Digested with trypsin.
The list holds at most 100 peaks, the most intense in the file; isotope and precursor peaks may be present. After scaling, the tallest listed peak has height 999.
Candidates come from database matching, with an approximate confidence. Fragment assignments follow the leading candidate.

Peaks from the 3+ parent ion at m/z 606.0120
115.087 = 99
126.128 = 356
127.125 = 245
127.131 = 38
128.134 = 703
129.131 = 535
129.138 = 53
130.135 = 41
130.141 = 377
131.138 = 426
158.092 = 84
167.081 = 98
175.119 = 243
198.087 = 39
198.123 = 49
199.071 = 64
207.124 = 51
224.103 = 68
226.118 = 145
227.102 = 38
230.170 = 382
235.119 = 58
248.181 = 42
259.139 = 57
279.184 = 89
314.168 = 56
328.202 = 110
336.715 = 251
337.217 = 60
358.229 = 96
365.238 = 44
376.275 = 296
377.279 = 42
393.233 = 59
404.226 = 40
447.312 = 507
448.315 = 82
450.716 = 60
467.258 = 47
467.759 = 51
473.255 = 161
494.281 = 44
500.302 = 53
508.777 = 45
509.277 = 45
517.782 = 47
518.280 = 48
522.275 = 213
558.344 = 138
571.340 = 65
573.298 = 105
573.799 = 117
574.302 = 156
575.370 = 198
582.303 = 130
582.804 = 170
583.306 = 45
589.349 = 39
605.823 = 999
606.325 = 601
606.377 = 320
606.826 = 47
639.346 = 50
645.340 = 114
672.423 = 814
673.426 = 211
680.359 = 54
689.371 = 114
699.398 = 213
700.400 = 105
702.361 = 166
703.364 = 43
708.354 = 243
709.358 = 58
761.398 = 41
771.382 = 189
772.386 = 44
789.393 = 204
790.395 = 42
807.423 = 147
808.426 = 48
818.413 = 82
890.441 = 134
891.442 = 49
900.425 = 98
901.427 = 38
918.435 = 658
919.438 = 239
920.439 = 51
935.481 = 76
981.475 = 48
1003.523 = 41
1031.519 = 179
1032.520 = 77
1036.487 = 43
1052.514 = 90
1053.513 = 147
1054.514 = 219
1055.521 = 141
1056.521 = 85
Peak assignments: {"376.28": "y1", "447.31": "y2", "575.37": "y3", "672.42": "y4", "336.72": "y4²⁺", "358.23": "b1", "473.26": "b2", "574.30": "b3", "645.34": "b4", "702.36": "b5", "789.39": "b6", "918.44": "b7", "1031.52": "b8", "558.34": "y3-NH3", "328.20": "y4-NH3²⁺", "771.38": "b6-H2O", "900.43": "b7-H2O", "761.40": "a6", "890.44": "a7", "1003.52": "a8", "198.12": "PQ-CO internal", "226.12": "PQ internal", "230.17": "intact tag", "126.13": "reporter", "127.13": "reporter", "127.13": "reporter", "128.13": "reporter", "129.13": "reporter", "129.14": "reporter", "130.14": "reporter", "130.14": "reporter", "131.14": "reporter", "337.22": "y4²⁺ M+1", "377.28": "y1 M+1", "448.32": "y2 M+1", "673.43": "y4 M+1", "703.36": "b5 M+1", "772.39": "b6-H2O M+1", "790.40": "b6 M+1", "891.44": "a7 M+1", "901.43": "b7-H2O M+1", "919.44": "b7 M+1", "920.44": "b7 M+2", "1032.52": "b8 M+1"}
Suggested sequence: [TMT6plex]-QDTAGSELLPQAK[TMT6plex]
Estimated confidence: 0.99
Calculated monoisotopic mass: 1815.0144 Da | Matched intensity: 58% | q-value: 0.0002 | Observed mass: 1815.014 Da | Order not shown by the fragments: none
Looks chimeric with: [TMT6plex]-YEWVQTR/2 at m/z 605.82, with y1 175.12, y3 404.23, b2 522.28, y5 689.37, b3 708.35, b4 807.42, y6 818.41, b5 935.48